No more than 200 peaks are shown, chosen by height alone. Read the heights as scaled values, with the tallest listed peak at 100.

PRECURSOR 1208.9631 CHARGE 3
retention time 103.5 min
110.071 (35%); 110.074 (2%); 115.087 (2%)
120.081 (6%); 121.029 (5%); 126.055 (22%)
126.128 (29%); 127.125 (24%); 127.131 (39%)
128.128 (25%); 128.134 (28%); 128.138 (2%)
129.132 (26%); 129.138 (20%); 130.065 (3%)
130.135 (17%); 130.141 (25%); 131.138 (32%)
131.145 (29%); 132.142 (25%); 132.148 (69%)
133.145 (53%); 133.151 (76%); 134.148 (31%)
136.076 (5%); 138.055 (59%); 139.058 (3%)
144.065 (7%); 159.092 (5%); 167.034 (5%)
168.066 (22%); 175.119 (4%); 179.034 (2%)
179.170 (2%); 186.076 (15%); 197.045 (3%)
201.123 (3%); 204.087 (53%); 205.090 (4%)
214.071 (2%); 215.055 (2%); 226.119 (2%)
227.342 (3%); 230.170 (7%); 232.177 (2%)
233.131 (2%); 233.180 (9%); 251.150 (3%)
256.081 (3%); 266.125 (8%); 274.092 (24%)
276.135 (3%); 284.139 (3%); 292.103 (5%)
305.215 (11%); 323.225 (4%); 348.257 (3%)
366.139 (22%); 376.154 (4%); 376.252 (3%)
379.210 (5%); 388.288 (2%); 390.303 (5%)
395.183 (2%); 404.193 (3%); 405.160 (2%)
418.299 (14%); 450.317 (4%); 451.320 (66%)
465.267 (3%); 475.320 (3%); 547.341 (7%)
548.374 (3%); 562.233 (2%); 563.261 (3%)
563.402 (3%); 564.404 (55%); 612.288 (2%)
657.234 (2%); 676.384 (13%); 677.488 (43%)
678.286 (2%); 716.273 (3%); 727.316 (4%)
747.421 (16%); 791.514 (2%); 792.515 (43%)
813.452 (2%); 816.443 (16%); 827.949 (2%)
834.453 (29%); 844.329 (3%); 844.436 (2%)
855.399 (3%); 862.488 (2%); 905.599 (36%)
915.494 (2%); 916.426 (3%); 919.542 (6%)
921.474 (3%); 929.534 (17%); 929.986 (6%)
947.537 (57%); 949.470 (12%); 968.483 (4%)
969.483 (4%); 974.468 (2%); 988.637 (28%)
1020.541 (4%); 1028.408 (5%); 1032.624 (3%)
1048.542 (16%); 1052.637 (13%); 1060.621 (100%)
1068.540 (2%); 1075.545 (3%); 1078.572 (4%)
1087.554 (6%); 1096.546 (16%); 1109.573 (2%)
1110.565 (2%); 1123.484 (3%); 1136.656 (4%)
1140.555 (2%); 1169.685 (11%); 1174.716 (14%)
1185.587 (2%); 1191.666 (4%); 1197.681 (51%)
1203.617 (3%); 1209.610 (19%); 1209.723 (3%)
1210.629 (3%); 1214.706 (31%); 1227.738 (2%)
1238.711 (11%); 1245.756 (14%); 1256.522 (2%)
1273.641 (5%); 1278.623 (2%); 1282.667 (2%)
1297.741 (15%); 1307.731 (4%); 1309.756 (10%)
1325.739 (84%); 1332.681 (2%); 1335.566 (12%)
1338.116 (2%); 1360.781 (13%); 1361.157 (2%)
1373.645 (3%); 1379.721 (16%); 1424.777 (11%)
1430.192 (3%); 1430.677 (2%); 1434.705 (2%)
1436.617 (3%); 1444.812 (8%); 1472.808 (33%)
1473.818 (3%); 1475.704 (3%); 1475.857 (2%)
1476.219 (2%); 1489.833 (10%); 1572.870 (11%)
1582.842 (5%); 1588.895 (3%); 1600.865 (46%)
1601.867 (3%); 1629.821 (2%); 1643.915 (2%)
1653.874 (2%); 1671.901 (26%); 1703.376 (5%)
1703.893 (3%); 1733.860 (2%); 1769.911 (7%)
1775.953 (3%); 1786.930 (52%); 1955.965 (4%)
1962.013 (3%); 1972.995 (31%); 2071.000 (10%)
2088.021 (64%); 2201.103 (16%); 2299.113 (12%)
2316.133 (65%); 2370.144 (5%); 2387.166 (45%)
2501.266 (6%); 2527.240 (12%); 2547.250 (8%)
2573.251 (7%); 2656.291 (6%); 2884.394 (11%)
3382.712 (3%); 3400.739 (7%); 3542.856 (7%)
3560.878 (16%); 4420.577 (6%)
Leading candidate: (+304.21)-LEEASLLHQFQADADDIDAWM(+15.99)LDILK(+304.21)
Posterior probability: 99%
Molecular formula: C150[13C]14H256N34[15N]4O51S
Monoisotopic mass: 3623.8678 Da
Precursor error: -0.1 ppm
Bond coverage: 24 of 25
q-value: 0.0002
From protein: Spectrin beta chain (Sptbn1, A6JQC5)
Species: Rattus norvegicus
Neutral mass: 3623.867 Da
Fragment matches:
  110.071 immonium H
  120.081 immonium F
  126.128 reporter ion
  127.125 reporter ion
  127.131 reporter ion
  128.128 reporter ion
  128.134 reporter ion
  128.138 reporter ion
  129.132 reporter ion
  129.138 reporter ion
  130.135 reporter ion
  130.141 reporter ion
  131.138 reporter ion
  131.145 reporter ion
  132.142 reporter ion
  132.148 reporter ion
  133.145 reporter ion
  133.151 reporter ion
  134.148 reporter ion
  159.092 immonium W
  201.123 internal-SL
  251.150 internal-LH
  266.125 internal-HQ
  276.135 internal-QF
  305.215 intact tag
  376.154 internal-M(+15.99)LD
  379.210 internal-LHQ
  390.303 a1
  404.193 internal-QFQ
  405.160 internal-AWM(+15.99)
  418.299 b1
  451.320 y1
  547.341 b2
  562.233 internal-WM(+15.99)LD
  564.404 y2
  676.384 b3
  677.488 y3
  747.421 b4
  792.515 y4
  816.443 b5-H2O
  827.949 b12-NH3++
  834.453 b5
  905.599 y5
  919.542 a6
  929.534 b6-H2O
  947.537 b6
  968.483 y14-H2O++
  988.637 y6-CH4SO
  1032.624 a7
  1052.637 y6
  1060.621 b7
  1169.685 a8
  1174.716 y7-CH4SO
  1197.681 b8
  1238.711 y7
  1245.756 y8-CH4SO
  1278.623 b20-NH3++
  1297.741 a9
  1307.731 b9-H2O
  1309.756 y8
  1325.739 b9
  1360.781 y9-CH4SO
  1424.777 y9
  1444.812 a10
  1472.808 b10
  1473.818 b10 iso1
  1572.870 a11
  1582.842 b11-H2O
  1588.895 y11-CH4SO
  1600.865 b11
  1601.867 b11 iso1
  1643.915 a12
  1671.901 b12
  1769.911 b13-NH3
  1786.930 b13
  1955.965 b15-NH3
  1972.995 b15
  2071.000 b16-NH3
  2088.021 b16
  2201.103 b17
  2299.113 b18-NH3
  2316.133 b18
  2370.144 b19-NH3
  2387.166 b19
  2501.266 y19-CH4SO
  2547.250 y19-H2O
  2573.251 b20
  2656.291 b21-CH4SO
  2884.394 b23-CH4SO

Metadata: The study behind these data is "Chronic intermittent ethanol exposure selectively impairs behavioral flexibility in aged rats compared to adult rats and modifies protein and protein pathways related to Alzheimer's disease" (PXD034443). The sample material stems from Rattus norvegicus. Conditions of this sample: material: hippocampus; time: young adult (8 weeks old at start); tmt mix: ethanol gavage and water gavage rats; fraction: 22. Proteolytic enzyme: trypsin. The mass spectrometer used for acquisition was Q Exactive HF.